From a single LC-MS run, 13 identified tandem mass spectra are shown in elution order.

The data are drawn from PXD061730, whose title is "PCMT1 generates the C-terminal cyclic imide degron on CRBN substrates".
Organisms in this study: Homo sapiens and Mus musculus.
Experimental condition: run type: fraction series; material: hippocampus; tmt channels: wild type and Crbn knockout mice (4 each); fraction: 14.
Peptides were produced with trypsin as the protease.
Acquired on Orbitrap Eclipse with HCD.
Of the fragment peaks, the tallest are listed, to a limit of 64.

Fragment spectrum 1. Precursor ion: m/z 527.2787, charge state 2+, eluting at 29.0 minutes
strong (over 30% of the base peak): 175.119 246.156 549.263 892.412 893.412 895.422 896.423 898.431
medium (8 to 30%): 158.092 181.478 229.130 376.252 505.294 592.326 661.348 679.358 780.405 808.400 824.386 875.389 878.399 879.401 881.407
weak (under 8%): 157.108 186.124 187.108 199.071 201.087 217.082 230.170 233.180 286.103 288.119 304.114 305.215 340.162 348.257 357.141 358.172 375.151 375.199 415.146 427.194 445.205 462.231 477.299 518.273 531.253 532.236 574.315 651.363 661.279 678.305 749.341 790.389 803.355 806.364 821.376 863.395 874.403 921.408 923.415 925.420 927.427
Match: (+304.21)-AESSEAR (very high)
Modified residues: a TMTpro tag on the N-terminus
Monoisotopic mass: 1052.5423 Da
Ions assigned:
175.119: y(1)
246.156: y(2)
375.199: y(3)
462.231: y(4)
549.263: y(5)
678.305: y(6)
376.252: b(1)
505.294: b(2)
592.326: b(3)
679.358: b(4)
808.400: b(5)
157.108: y(1)-H2O
158.092: y(1)-NH3
229.130: y(2)-NH3
358.172: y(3)-NH3
445.205: y(4)-NH3
531.253: y(5)-H2O
532.236: y(5)-NH3
661.279: y(6)-NH3
574.315: b(3)-H2O
661.348: b(4)-H2O
790.389: b(5)-H2O
348.257: a(1)
477.299: a(2)
651.363: a(4)
780.405: a(5)
518.273: parent-H2O++
199.071: internal-ES-H2O
201.087: internal-EA
217.082: internal-ES
286.103: internal-ESS-H2O
288.119: internal-SEA
304.114: internal-ESS
375.151: internal-SSEA
305.215: whole tag

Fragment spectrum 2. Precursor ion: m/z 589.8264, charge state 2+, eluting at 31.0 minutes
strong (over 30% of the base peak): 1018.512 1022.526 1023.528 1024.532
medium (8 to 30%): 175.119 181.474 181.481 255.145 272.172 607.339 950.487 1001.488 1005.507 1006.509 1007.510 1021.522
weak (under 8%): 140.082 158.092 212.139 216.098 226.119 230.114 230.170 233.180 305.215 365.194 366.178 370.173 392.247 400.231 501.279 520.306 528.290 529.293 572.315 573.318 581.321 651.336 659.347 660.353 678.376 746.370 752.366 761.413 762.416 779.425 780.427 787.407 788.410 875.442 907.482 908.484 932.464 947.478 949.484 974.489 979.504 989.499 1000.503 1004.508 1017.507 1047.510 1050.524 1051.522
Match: (+304.21)-SQSATQPR (high)
Modified residues: a TMTpro tag on the N-terminus
Monoisotopic mass: 1177.6376 Da
Ions assigned:
175.119: y(1)
272.172: y(2)
400.231: y(3)
501.279: y(4)
572.315: y(5)
659.347: y(6)
787.407: y(7)
392.247: b(1)
520.306: b(2)
607.339: b(3)
678.376: b(4)
779.425: b(5)
907.482: b(6)
158.092: y(1)-NH3
255.145: y(2)-NH3
761.413: b(5)-H2O
305.215: whole tag

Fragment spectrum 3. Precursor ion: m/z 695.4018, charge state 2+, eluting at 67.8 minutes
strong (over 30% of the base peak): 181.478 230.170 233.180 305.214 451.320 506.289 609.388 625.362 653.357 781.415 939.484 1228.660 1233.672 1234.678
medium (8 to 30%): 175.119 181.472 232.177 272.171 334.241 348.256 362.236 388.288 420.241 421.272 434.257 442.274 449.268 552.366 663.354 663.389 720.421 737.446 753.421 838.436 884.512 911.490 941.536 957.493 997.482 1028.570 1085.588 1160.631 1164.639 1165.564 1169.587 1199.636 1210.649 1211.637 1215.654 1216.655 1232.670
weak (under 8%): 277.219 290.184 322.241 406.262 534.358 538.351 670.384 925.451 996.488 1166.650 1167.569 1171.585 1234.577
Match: (+304.21)-GSGFQGTK(+304.21) (very high)
Modified residues: a TMTpro tag on the N-terminus and a TMTpro tag on K8
Monoisotopic mass: 1388.7909 Da
Ions assigned:
451.320: y(1)
552.366: y(2)
609.388: y(3)
737.446: y(4)
884.512: y(5)
941.536: y(6)
1028.570: y(7)
362.236: b(1)
449.268: b(2)
506.289: b(3)
653.357: b(4)
781.415: b(5)
838.436: b(6)
939.484: b(7)
534.358: y(2)-H2O
720.421: y(4)-NH3
334.241: a(1)
421.272: a(2)
625.362: a(4)
753.421: a(5)
911.490: a(7)
305.214: whole tag

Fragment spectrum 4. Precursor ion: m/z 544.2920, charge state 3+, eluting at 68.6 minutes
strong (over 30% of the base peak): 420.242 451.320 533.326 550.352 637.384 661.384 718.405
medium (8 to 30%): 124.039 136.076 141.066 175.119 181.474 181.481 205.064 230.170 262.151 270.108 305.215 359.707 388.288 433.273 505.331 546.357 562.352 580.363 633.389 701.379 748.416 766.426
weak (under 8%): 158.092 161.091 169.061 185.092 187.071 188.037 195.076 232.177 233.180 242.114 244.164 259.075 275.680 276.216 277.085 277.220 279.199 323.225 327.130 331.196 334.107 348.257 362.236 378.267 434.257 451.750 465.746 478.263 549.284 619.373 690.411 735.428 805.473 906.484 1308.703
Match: (+304.21)-DLQGM(+15.99)EGEK(+304.21) (very high)
Modified residues: a TMTpro tag on the N-terminus, oxidation on M5 and a TMTpro tag on K9
Monoisotopic mass: 1629.8529 Da
Ions assigned:
451.320: y(1)
580.363: y(2)
637.384: y(3)
766.426: y(4)
420.242: b(1)
533.326: b(2)
661.384: b(3)
718.405: b(4)
562.352: y(2)-H2O
619.373: y(3)-H2O
748.416: y(4)-H2O
906.484: y(6)-CH4SO
701.379: b(4)-NH3
505.331: a(2)
633.389: a(3)
690.411: a(4)
169.061: internal-EG-H2O
187.071: internal-EG
205.064: internal-GM(+15.99)
259.075: internal-M(+15.99)E-H2O
277.085: internal-M(+15.99)E
334.107: internal-GM(+15.99)E
305.215: whole tag

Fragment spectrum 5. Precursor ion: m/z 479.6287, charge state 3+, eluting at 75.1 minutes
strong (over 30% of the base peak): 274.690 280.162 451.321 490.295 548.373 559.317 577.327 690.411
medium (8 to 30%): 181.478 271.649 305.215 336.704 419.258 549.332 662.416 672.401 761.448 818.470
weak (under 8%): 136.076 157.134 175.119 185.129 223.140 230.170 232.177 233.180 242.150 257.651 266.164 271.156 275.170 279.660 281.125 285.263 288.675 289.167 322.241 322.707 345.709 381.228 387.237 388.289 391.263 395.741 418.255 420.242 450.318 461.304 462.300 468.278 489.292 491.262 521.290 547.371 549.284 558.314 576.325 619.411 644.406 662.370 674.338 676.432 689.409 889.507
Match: (+304.21)-NASLAGAPK(+304.21) (very high)
Modified residues: a TMTpro tag on the N-terminus and a TMTpro tag on K9
Monoisotopic mass: 1435.8644 Da
Ions assigned:
451.321: y(1)
548.373: y(2)
274.690: y(2)++
619.411: y(3)
676.432: y(4)
419.258: b(1)
490.295: b(2)
577.327: b(3)
690.411: b(4)
761.448: b(5)
818.470: b(6)
889.507: b(7)
559.317: b(3)-H2O
672.401: b(4)-H2O
391.263: a(1)
462.300: a(2)
549.332: a(3)
662.416: a(4)
157.134: internal-LA-CO
185.129: internal-LA
242.150: internal-LAG
305.215: whole tag

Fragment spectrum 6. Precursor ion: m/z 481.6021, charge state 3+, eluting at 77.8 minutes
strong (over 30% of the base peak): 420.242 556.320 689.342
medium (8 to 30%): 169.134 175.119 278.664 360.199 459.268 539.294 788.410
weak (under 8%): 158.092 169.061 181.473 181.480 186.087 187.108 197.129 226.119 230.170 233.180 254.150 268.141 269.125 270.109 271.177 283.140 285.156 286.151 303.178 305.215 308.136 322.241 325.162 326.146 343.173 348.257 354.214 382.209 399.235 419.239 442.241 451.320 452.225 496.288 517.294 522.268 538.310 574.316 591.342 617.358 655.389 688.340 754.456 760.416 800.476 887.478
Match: (+304.21)-DPGDVVPVGQR (very high)
Modified residues: a TMTpro tag on the N-terminus
Monoisotopic mass: 1441.7850 Da
Ions assigned:
175.119: y(1)
303.178: y(2)
360.199: y(3)
459.268: y(4)
556.320: y(5)
278.664: y(5)++
655.389: y(6)
754.456: y(7)
420.242: b(1)
517.294: b(2)
574.316: b(3)
689.342: b(4)
788.410: b(5)
887.478: b(6)
158.092: y(1)-NH3
286.151: y(2)-NH3
343.173: y(3)-NH3
442.241: y(4)-NH3
539.294: y(5)-NH3
760.416: a(5)
169.134: internal-VP-CO
186.087: internal-GQ
197.129: internal-VP
254.150: internal-PVG
270.109: internal-PGD
285.156: internal-VGQ
382.209: internal-PVGQ
305.215: whole tag

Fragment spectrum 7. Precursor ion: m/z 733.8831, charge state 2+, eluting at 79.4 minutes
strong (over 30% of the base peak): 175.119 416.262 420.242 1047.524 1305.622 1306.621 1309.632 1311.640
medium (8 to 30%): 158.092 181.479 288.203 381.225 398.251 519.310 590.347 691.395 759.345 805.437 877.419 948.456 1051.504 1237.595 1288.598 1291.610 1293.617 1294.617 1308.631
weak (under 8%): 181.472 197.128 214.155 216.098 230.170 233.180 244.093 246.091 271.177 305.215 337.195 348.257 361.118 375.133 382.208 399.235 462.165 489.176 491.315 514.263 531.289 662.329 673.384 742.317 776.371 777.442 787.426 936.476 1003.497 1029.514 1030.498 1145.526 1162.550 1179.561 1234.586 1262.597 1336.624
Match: (+304.21)-DVATNMDQIR (very high)
Modified residues: a TMTpro tag on the N-terminus
Monoisotopic mass: 1465.7520 Da
Ions assigned:
175.119: y(1)
288.203: y(2)
416.262: y(3)
531.289: y(4)
662.329: y(5)
776.371: y(6)
877.419: y(7)
948.456: y(8)
1047.524: y(9)
420.242: b(1)
519.310: b(2)
590.347: b(3)
691.395: b(4)
805.437: b(5)
936.476: b(6)
1051.504: b(7)
1179.561: b(8)
158.092: y(1)-NH3
271.177: y(2)-NH3
398.251: y(3)-H2O
399.235: y(3)-NH3
514.263: y(4)-NH3
759.345: y(6)-NH3
1029.514: y(9)-H2O
1030.498: y(9)-NH3
673.384: b(4)-H2O
787.426: b(5)-H2O
491.315: a(2)
777.442: a(5)
216.098: internal-TN
244.093: internal-DQ
246.091: internal-NM
361.118: internal-NMD
375.133: internal-MDQ
462.165: internal-TNMD
489.176: internal-NMDQ
305.215: whole tag

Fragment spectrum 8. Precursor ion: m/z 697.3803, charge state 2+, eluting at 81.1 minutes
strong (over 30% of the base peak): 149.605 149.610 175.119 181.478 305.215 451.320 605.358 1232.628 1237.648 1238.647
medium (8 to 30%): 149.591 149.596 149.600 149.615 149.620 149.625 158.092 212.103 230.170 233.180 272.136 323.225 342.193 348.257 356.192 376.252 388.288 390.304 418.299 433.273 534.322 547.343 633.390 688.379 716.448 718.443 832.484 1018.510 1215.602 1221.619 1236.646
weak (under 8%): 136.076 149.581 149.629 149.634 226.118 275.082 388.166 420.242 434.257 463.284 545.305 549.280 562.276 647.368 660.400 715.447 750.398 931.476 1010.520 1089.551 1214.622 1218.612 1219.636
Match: (+304.21)-ASAALNC(+57.02)LNR (very high)
Modified residues: a TMTpro tag on the N-terminus and carbamidomethylation on C7
Monoisotopic mass: 1392.7468 Da
Ions assigned:
175.119: y(1)
562.276: y(4)
931.476: y(8)
1018.510: y(9)
376.252: b(1)
463.284: b(2)
534.322: b(3)
605.358: b(4)
718.443: b(5)
832.484: b(6)
1219.636: b(9)
158.092: y(1)-NH3
272.136: y(2)-NH3
348.257: a(1)
688.379: parent-H2O++
388.166: internal-LNC(+57.02)
305.215: whole tag

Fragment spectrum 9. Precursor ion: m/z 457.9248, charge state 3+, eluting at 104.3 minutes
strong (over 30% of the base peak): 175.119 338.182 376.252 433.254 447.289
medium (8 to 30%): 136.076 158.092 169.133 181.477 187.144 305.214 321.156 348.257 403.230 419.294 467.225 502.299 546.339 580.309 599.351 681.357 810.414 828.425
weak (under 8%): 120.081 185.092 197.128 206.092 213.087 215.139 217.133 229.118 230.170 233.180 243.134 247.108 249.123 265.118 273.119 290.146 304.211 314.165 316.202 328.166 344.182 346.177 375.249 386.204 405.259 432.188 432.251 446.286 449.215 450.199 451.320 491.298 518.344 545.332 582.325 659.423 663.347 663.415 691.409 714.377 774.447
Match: (+304.21)-AAPFTLEYR (very high)
Modified residues: a TMTpro tag on the N-terminus
Monoisotopic mass: 1370.7519 Da
Ions assigned:
175.119: y(1)
338.182: y(2)
467.225: y(3)
580.309: y(4)
681.357: y(5)
828.425: y(6)
376.252: b(1)
447.289: b(2)
691.409: b(4)
158.092: y(1)-NH3
321.156: y(2)-NH3
449.215: y(3)-H2O
450.199: y(3)-NH3
663.347: y(5)-H2O
810.414: y(6)-H2O
774.447: b(5)-H2O
348.257: a(1)
419.294: a(2)
663.415: a(4)
187.144: internal-TL-CO
197.128: internal-TL-H2O
215.139: internal-TL
243.134: internal-LE
249.123: internal-FT
328.166: internal-PFT-H2O
344.182: internal-TLE
346.177: internal-PFT
120.081: Imm-F
136.076: Imm-Y
305.214: whole tag

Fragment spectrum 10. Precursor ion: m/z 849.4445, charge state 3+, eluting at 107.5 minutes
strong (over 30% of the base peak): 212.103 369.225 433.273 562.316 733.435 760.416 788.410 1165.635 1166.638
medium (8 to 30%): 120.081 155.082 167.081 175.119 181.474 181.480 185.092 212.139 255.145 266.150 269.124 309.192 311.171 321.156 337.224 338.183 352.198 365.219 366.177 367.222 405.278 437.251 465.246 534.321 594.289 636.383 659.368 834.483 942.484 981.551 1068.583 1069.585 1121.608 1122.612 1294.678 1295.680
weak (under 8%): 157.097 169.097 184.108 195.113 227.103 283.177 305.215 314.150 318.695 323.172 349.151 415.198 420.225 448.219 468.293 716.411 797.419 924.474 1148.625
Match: (+304.21)-QEPEPGPNVEPSFTPPAVPPR (very high)
Modified residues: a TMTpro tag on the N-terminus
Monoisotopic mass: 2545.3137 Da
Ions assigned:
175.119: y(1)
369.225: y(3)
468.293: y(4)
636.383: y(6)
318.695: y(6)++
733.435: y(7)
367.222: y(7)++
834.483: y(8)
981.551: y(9)
1068.583: y(10)
1165.635: y(11)
1294.678: y(12)
433.273: b(1)
562.316: b(2)
659.368: b(3)
788.410: b(4)
942.484: b(6)
255.145: y(2)-NH3
352.198: y(3)-NH3
716.411: y(7)-NH3
924.474: b(6)-H2O
405.278: a(1)
534.321: a(2)
760.416: a(4)
155.082: internal-PG
157.097: internal-PS-CO
167.081: internal-PS-H2O
169.097: internal-PA
184.108: internal-PN-CO
185.092: internal-PS
195.113: internal-PP
212.103: internal-PN
227.103: internal-EP
266.150: internal-PPA
269.124: internal-GPN
311.171: internal-PNV
365.219: internal-PPAV
366.177: internal-PGPN
465.246: internal-PGPNV
594.289: internal-PGPNVE
120.081: Imm-F
305.215: whole tag
1069.585: y(10) isotope
1166.638: y(11) isotope
1295.680: y(12) isotope

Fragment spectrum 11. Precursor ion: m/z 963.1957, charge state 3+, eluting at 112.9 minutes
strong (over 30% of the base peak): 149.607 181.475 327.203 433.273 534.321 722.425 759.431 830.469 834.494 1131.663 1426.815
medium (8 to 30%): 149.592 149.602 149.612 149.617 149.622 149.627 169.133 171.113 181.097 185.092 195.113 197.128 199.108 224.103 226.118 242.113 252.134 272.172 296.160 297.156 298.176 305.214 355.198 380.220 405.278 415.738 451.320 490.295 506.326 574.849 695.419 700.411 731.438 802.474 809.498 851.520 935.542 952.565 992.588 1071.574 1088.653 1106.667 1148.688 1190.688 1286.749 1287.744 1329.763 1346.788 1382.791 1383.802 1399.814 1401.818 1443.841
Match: (+304.21)-QTPQAPSGLMEPPTPVTPVVQRPR (high)
Modified residues: a TMTpro tag on the N-terminus
Monoisotopic mass: 2886.5710 Da
Ions assigned:
272.172: y(2)
851.520: y(7)
952.565: y(8)
1148.688: y(10)
574.849: y(10)++
1346.788: y(12)
1443.841: y(13)
722.425: y(13)++
433.273: b(1)
534.321: b(2)
759.431: b(4)
830.469: b(5)
1071.574: b(8)
834.494: y(7)-NH3
935.542: y(8)-NH3
1131.663: y(10)-NH3
1329.763: y(12)-NH3
1426.815: y(13)-NH3
405.278: a(1)
506.326: a(2)
731.438: a(4)
802.474: a(5)
169.133: internal-PV-CO
171.113: internal-GL
181.097: internal-TP-H2O
185.092: internal-PS
195.113: internal-PP
197.128: internal-PV
199.108: internal-TP
224.103: internal-PSG-H2O
226.118: internal-PQ
242.113: internal-PSG
296.160: internal-PPT
297.156: internal-PQA
298.176: internal-TPV
327.203: internal-VVQ
355.198: internal-PSGL
305.214: whole tag

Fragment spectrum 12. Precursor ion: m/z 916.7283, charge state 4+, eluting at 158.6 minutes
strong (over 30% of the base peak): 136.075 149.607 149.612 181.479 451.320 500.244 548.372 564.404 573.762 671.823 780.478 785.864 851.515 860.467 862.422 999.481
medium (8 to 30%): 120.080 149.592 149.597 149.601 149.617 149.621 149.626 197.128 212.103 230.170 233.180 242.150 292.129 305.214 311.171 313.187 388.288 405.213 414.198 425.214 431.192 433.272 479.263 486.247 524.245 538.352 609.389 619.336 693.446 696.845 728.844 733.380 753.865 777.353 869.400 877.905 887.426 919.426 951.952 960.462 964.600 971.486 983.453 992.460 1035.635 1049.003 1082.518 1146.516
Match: (+304.21)-QGENEHM(+15.99)PVNNPSTQIYQLQALASELK(+304.21) (very high)
Modified residues: a TMTpro tag on the N-terminus, oxidation on M7 and a TMTpro tag on K27
Monoisotopic mass: 3662.8860 Da
Ions assigned:
451.320: y(1)
564.404: y(2)
693.446: y(3)
780.478: y(4)
851.515: y(5)
964.600: y(6)
1035.635: y(7)
433.272: b(1)
619.336: b(3)
733.380: b(4)
862.422: b(5)
999.481: b(6)
500.244: b(6)++
1146.516: b(7)
573.762: b(7)++
671.823: b(9)++
728.844: b(10)++
785.864: b(11)++
877.905: b(13)++
992.460: b(15)++
1049.003: b(16)++
1082.518: b(7)-CH4SO
777.353: b(11)-NH3++
869.400: b(13)-NH3++
919.426: b(14)-H2O++
983.453: b(15)-H2O++
971.486: a(6)
197.128: internal-PV
212.103: internal-NP
242.150: internal-QI
292.129: internal-YQ
311.171: internal-PVN
313.187: internal-LQA
405.213: internal-QIY
414.198: internal-PSTQ
425.214: internal-PVNN
136.075: Imm-Y
305.214: whole tag

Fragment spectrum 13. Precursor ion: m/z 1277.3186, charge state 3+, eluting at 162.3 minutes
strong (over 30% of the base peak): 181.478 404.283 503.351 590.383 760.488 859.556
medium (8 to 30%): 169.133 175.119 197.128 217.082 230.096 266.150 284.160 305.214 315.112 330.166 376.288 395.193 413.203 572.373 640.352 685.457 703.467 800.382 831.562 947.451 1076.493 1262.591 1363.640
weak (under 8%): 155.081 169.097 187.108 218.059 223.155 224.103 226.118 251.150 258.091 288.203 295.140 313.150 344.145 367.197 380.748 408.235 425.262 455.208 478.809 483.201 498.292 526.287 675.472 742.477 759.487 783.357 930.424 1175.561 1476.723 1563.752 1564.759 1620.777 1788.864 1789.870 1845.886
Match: (+304.21)-VVSIGVPVSELLDDPC(+57.02)GPAGSLTSVEFC(+57.02)GGTHLR (very high)
Modified residues: a TMTpro tag on the N-terminus, carbamidomethylation on C16 and carbamidomethylation on C28
Monoisotopic mass: 3828.9351 Da
Ions assigned:
175.119: y(1)
288.203: y(2)
425.262: y(3)
640.352: y(6)
800.382: y(7)
947.451: y(8)
1076.493: y(9)
1175.561: y(10)
1262.591: y(11)
1363.640: y(12)
1476.723: y(13)
1563.752: y(14)
1620.777: y(15)
1788.864: y(17)
1845.886: y(18)
404.283: b(1)
503.351: b(2)
590.383: b(3)
703.467: b(4)
760.488: b(5)
859.556: b(6)
408.235: y(3)-NH3
783.357: y(7)-NH3
930.424: y(8)-NH3
572.373: b(3)-H2O
685.457: b(4)-H2O
742.477: b(5)-H2O
376.288: a(1)
675.472: a(4)
831.562: a(6)
155.081: internal-GP
169.097: internal-PA
169.133: internal-VP-CO
187.108: internal-VS
197.128: internal-VP
217.082: internal-SE
218.059: internal-C(+57.02)G
223.155: internal-HL-CO
226.118: internal-GPA
230.096: internal-PC(+57.02)-CO
251.150: internal-HL
258.091: internal-PC(+57.02)
266.150: internal-PVS-H2O
284.160: internal-PVS
313.150: internal-PAGS
315.112: internal-PC(+57.02)G
330.166: internal-SEL
344.145: internal-LDD
413.203: internal-PVSE
483.201: internal-PC(+57.02)GPA
526.287: internal-PVSEL
305.214: whole tag
1564.759: y(14) isotope
1789.870: y(17) isotope